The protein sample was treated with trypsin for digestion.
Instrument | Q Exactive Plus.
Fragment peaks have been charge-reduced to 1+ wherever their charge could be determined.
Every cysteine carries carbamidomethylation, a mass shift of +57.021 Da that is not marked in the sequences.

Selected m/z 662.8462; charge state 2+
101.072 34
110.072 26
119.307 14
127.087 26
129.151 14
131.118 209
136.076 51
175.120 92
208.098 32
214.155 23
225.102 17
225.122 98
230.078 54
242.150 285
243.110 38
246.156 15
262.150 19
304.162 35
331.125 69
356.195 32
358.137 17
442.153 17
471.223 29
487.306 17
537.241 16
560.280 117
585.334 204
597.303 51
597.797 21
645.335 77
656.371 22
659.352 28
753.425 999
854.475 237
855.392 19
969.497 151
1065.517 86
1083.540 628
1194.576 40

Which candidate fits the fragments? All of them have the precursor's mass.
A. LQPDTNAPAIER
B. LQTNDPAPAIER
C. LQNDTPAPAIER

(C)

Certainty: 99%
Marked peaks:
101.072 → imm Q
175.120 → y1
214.155 → a2
225.122 → b2-NH3
230.078 → int. ND
242.150 → b2
243.110 → int. QN
304.162 → y2
331.125 → int. NDT
356.195 → b3
358.137 → int. QND
471.223 → b4
585.334 → y5
597.303 → y11-H2O²⁺
597.797 → y11-NH3²⁺
656.371 → y6
753.425 → y7
854.475 → y8
969.497 → y9
1065.517 → y10-H2O
1083.540 → y10
1194.576 → y11-NH3